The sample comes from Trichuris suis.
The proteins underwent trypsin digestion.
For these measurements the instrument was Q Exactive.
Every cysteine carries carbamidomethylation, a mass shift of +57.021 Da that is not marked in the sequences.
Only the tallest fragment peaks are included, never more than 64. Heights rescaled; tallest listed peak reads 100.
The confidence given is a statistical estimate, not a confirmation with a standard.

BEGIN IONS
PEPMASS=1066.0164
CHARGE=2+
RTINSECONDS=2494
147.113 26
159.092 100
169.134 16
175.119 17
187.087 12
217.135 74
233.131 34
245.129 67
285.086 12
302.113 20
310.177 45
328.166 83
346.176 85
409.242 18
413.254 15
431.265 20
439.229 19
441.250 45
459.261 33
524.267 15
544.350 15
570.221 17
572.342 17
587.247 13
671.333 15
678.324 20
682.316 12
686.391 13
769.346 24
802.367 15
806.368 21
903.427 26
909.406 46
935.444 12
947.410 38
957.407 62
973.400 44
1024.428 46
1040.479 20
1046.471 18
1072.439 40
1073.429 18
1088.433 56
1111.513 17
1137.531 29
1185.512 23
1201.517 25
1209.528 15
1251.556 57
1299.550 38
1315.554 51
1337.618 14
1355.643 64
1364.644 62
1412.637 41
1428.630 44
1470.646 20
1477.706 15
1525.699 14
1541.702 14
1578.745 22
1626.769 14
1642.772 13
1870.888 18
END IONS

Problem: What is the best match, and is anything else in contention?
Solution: MLPFTILNIDGM[+15.9949]SNEYTR
Chance of being right: 98%

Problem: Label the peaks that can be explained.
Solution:
- 175.119: y1
- 217.135: a2
- 245.129: b2
- 328.166: internal PFT-H2O
- 346.176: internal PFT
- 439.229: y3
- 459.261: internal LPFT
- 572.342: internal PFTIL
- 682.316: y5
- 686.391: internal PFTILN
- 769.346: y6
- 909.406: y8-CH4SO
- 935.444: y16-NH3^2
- 973.400: y8
- 1024.428: y9-CH4SO
- 1088.433: y9
- 1201.517: y10
- 1251.556: y11-CH4SO
- 1315.554: y11
- 1364.644: y12-CH4SO
- 1428.630: y12
- 1541.702: y13
- 1642.772: y14

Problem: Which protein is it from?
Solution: Tyrosinase copper-binding domain-containing protein (M513_03173, A0A085N949), residues 388 to 405.

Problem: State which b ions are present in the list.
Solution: b2.

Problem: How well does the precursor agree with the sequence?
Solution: Against the calculated m/z of 1066.0136, the error is +2.7 ppm.

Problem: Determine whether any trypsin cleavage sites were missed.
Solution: It has none.